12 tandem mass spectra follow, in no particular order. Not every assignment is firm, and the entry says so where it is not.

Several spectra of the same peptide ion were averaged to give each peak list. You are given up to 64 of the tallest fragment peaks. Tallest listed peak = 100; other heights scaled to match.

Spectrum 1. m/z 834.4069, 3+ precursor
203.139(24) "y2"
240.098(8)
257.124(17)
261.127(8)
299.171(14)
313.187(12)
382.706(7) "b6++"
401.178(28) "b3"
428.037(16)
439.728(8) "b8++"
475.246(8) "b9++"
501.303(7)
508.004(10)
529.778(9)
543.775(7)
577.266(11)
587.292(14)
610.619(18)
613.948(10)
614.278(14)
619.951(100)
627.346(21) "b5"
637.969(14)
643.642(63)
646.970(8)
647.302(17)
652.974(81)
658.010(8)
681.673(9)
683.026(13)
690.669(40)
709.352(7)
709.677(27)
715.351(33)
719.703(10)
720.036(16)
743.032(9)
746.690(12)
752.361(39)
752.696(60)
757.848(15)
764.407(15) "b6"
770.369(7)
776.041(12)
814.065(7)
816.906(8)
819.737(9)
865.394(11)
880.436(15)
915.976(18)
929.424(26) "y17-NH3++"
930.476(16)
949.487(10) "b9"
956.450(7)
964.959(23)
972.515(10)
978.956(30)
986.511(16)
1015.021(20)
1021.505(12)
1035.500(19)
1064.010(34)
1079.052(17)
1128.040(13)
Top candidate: REDLLHGGAH[+79.9663]KT[+79.9663]NQVLGQALLA
Confidence: strong, 90%
Modified residues: phosphorylation on H10 and phosphorylation on T12 | Bonds covered: 6 of 21

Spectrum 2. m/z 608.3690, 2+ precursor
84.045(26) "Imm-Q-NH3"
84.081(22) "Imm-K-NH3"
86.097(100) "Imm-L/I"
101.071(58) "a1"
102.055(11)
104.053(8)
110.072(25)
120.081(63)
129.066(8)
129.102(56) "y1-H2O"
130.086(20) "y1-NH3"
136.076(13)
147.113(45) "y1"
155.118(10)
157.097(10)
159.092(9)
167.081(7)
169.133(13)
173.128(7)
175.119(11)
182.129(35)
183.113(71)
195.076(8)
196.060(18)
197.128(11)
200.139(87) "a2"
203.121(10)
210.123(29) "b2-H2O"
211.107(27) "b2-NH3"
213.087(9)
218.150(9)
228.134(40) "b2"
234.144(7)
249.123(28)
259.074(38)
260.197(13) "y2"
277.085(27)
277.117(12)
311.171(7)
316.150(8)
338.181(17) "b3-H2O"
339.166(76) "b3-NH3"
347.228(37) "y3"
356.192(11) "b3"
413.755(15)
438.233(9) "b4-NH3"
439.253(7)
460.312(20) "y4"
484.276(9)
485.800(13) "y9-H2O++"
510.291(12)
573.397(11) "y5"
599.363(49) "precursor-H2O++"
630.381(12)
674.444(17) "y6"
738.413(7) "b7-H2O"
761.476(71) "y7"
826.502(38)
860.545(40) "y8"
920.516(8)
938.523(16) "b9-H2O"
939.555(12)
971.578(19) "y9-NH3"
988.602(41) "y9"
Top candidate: QVQVSTLLSIK
Confidence: very strong, 99%
Modified residues: none | Bonds covered: 9 of 10

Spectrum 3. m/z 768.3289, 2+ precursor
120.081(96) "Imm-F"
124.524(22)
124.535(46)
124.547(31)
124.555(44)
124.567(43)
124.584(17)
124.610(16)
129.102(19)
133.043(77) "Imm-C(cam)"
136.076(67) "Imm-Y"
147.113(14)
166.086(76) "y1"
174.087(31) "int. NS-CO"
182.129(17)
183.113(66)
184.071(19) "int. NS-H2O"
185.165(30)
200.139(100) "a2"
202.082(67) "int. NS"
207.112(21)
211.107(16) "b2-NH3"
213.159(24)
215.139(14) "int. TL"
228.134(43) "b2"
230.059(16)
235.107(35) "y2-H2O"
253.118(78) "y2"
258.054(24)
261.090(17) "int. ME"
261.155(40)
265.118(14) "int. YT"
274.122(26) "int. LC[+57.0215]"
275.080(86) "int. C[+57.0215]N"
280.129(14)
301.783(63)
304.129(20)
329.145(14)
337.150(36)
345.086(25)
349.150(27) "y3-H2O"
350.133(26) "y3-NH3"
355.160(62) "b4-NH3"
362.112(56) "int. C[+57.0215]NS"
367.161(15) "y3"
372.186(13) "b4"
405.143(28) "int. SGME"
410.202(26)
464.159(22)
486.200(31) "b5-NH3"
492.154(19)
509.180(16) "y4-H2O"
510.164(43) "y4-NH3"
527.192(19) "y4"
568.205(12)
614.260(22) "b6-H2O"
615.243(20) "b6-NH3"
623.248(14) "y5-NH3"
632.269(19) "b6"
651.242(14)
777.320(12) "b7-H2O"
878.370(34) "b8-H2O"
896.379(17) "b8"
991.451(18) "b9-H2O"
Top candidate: QVSGMEYTLC[+57.0215]NSF
Confidence: very strong, 99%
Modified residues: carbamidomethylation on C10 | Bonds covered: 8 of 12

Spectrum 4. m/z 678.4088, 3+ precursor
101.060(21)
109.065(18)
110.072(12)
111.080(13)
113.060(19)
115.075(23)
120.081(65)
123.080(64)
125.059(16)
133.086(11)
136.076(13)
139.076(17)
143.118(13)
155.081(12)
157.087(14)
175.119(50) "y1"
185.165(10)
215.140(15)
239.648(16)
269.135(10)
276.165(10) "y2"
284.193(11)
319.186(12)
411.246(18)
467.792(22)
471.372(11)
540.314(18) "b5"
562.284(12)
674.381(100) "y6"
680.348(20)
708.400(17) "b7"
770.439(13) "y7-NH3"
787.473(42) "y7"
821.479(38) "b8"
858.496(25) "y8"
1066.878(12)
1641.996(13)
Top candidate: QAQVIPALLAGLALGVIETR
Confidence: strong, 90%
Modified residues: none | Bonds covered: 8 of 19

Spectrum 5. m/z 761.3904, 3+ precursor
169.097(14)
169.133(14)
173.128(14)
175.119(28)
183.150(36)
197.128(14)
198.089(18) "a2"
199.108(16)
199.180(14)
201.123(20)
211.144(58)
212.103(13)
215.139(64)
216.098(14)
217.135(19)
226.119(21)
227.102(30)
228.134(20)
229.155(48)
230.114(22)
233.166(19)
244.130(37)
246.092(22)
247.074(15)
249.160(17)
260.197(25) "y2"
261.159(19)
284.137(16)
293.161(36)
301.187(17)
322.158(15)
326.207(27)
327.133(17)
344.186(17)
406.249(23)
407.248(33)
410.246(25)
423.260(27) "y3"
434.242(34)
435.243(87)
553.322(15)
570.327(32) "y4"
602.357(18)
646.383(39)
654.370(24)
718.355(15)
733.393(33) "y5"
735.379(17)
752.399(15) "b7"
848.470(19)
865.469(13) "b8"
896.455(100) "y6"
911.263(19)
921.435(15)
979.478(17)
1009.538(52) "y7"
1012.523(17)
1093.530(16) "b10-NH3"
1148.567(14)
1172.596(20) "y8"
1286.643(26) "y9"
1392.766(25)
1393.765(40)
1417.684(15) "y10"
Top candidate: Q[-17.0265]NKLIN[+0.9840]GIMNYIYYFYLK
Confidence: moderate, 80%
Could also be: Q[-17.0265]N[+0.9840]KLINGIMNYIYYFYLK (very weak, 20%)
The doubt is over which residue is modified.

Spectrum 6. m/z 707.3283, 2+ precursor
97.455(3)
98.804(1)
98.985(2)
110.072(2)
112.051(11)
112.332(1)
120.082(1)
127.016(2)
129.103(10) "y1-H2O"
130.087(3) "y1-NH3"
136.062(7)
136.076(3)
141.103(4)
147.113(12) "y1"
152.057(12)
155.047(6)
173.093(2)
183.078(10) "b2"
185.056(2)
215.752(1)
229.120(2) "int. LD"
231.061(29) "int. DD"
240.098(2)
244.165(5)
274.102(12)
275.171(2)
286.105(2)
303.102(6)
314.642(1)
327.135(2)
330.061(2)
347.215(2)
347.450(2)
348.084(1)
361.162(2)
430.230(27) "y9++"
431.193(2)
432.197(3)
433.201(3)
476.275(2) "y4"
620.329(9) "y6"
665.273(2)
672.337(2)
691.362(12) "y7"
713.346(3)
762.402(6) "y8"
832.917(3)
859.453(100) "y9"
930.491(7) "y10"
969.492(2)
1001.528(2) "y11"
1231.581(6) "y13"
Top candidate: Q[-17.0265]ADDAAPAAGSTLDK
Confidence: very strong, 99%
Modified residues: cyclisation to pyroglutamate on Q1 | Bonds covered: 9 of 14

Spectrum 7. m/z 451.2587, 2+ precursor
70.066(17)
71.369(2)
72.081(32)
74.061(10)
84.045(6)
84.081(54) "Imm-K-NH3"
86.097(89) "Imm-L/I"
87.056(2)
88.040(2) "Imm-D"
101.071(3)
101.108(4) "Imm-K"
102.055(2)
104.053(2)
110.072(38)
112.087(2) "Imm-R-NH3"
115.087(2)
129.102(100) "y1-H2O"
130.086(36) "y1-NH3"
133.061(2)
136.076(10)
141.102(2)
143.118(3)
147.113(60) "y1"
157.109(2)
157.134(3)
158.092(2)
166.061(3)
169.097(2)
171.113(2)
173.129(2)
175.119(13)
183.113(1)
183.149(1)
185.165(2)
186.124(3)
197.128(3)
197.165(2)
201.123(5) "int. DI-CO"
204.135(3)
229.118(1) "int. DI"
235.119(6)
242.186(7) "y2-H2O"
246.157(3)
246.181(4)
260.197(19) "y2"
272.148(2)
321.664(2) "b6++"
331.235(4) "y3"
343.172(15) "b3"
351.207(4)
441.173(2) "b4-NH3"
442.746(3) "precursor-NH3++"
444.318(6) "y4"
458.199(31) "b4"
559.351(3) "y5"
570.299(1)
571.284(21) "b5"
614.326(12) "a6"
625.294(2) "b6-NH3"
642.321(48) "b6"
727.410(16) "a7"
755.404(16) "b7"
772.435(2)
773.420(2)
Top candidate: RAN[+0.9840]DIALK
Confidence: very strong, 99%
Modified residues: deamidation on N3 | Bonds covered: 5 of 7

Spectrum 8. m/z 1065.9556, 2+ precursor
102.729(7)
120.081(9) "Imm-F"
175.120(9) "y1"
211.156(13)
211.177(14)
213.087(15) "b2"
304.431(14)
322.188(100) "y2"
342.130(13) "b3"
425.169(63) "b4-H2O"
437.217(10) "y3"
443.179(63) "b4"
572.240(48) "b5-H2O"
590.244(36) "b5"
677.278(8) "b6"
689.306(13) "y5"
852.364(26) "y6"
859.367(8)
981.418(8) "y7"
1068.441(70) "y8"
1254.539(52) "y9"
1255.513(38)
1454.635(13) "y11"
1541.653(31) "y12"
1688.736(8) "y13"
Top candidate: Q[-17.0265]TETFSSLWSEYHDDFR
Confidence: very strong, 99%
Modified residues: cyclisation to pyroglutamate on Q1 | Bonds covered: 13 of 16

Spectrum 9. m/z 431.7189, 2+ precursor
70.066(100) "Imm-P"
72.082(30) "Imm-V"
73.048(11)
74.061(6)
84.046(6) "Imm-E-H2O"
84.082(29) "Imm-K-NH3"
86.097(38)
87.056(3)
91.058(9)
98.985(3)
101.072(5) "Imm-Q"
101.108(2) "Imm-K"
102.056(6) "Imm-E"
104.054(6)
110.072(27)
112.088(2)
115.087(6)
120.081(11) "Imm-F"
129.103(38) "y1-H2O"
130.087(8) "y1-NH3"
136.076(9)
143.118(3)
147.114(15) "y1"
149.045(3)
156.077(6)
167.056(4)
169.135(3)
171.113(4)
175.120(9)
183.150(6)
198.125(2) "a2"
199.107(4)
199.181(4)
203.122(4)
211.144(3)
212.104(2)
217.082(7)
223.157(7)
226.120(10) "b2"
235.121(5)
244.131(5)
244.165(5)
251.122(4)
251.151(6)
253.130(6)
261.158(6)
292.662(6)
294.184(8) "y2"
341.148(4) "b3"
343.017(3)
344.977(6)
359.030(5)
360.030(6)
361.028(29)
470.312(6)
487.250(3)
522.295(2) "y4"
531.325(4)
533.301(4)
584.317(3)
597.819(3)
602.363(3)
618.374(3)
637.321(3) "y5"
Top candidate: PQDVEFK
Confidence: very strong, 98%
Modified residues: none | Bonds covered: 4 of 6

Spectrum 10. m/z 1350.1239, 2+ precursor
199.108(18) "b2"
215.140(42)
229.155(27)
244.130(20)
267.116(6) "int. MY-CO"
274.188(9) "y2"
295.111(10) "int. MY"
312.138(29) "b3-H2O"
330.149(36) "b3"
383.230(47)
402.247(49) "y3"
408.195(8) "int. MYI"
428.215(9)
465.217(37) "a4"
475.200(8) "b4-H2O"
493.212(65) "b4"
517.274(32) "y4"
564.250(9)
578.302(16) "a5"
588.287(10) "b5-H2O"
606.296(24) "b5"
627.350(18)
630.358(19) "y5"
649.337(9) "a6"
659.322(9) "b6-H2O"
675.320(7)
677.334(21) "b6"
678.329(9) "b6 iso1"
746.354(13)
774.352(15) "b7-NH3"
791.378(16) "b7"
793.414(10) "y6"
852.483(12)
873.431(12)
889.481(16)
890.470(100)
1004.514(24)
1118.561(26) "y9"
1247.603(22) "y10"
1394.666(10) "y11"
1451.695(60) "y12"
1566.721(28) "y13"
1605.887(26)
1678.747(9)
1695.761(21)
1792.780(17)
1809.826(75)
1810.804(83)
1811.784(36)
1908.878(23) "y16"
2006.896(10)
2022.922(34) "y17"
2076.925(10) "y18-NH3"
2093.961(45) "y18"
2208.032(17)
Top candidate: PTMYIANVNEDGFENNPYLDQVR
Confidence: very strong, 98%
Modified residues: none | Bonds covered: 16 of 22

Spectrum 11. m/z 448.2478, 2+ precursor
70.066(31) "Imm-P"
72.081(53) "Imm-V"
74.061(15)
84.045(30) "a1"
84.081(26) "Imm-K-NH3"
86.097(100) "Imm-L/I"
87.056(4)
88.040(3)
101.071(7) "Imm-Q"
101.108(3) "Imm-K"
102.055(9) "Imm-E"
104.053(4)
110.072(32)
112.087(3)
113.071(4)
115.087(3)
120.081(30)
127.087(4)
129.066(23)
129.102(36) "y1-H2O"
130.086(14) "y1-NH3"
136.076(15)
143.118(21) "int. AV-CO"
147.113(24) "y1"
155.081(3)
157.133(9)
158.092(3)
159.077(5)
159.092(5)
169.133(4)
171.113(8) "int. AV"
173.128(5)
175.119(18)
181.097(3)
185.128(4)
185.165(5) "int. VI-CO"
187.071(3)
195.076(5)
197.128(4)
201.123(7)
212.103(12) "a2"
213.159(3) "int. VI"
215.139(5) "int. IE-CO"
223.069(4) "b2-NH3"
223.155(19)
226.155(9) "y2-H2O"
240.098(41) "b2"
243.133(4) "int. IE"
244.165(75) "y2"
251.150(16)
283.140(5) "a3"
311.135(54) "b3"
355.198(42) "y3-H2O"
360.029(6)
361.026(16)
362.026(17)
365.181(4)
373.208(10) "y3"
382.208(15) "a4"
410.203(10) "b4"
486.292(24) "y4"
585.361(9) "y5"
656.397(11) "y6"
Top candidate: Q[-17.0265]QAVIEPK
Confidence: very strong, 99%
Modified residues: cyclisation to pyroglutamate on Q1 | Bonds covered: 6 of 7

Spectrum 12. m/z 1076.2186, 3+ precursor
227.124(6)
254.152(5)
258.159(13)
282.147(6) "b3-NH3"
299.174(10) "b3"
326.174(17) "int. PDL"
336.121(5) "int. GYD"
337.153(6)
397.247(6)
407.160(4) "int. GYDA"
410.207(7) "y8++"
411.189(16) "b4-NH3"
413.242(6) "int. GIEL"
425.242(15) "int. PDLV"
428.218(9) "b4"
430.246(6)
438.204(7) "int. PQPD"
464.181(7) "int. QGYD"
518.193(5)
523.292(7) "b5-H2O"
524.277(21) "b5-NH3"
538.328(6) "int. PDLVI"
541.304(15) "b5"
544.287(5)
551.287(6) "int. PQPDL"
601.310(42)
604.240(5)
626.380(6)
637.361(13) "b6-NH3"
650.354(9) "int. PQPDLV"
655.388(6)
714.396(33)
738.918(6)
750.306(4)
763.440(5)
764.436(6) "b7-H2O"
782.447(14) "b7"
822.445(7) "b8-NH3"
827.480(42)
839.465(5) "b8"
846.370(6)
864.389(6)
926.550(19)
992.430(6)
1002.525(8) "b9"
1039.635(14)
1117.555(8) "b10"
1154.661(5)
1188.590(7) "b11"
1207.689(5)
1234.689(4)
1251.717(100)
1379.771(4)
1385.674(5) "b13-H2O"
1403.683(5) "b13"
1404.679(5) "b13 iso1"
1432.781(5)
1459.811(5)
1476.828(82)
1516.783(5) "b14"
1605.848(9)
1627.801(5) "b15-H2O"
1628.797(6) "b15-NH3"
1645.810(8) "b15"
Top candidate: QGIELIQGYDASQLEPQPDLVIIGNAMTRG
Confidence: strong, 90%
Modified residues: none | Bonds covered: 12 of 29

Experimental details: The sample material stems from Escherichia coli. Ion dissociation was performed by HCD.